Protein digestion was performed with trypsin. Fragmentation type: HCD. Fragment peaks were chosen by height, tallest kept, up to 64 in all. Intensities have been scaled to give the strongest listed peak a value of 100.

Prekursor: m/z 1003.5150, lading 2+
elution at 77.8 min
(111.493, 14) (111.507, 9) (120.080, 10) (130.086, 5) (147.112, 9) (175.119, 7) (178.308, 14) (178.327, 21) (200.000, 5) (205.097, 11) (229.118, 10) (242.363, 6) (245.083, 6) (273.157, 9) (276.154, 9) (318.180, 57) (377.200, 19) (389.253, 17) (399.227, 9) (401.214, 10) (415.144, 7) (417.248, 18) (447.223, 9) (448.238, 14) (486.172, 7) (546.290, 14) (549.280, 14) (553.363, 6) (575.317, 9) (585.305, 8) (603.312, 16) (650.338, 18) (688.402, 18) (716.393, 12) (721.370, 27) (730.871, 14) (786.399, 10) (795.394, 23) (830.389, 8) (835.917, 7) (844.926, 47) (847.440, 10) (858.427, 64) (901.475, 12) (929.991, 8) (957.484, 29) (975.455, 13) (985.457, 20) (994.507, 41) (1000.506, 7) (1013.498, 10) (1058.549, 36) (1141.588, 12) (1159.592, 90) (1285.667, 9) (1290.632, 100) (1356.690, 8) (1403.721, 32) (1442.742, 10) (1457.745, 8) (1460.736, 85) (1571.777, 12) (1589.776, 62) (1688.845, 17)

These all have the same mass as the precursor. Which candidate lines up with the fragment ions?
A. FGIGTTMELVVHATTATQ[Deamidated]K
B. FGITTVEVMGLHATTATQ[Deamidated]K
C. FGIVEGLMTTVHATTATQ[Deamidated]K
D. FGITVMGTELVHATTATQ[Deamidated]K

Candidate C, FGIVEGLMTTVHATTATQ[Deamidated]K.

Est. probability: 99%
Peak assignments: 1290.632 (y12+), 1159.592 (y11+), 1460.736 (y14+), 858.427 (y8+), 1589.776 (y15+), 318.180 (b3+), 844.926 (y16++), 994.507 (precursor-H2O++), 1058.549 (y10+), 1403.721 (y13+), 721.370 (y7+), 795.394 (y15++), 377.200 (y3+), 650.338 (y6+), 688.402 (a7+), 417.248 (b4+), 389.253 (a4+), 1688.845 (y16+), 603.312 (b6+), 549.280 (y5+), 546.290 (b5+), 730.871 (y14++), 448.238 (y4+), 901.475 (y17++), 1141.588 (y11-H2O+), 1571.777 (y15-H2O+), 716.393 (b7+), 205.097 (b2+), 229.118 (VE internal), 120.080 (immonium F), 847.440 (b8+), 1285.667 (b12+), 575.317 (a6+), 147.112 (y1+), 447.223 (LMTT internal), 276.154 (y2+), 1457.745 (b14+), 1356.690 (b13+), 585.305 (b6-H2O+), 835.917 (y16-H2O++), 130.086 (y1-NH3+)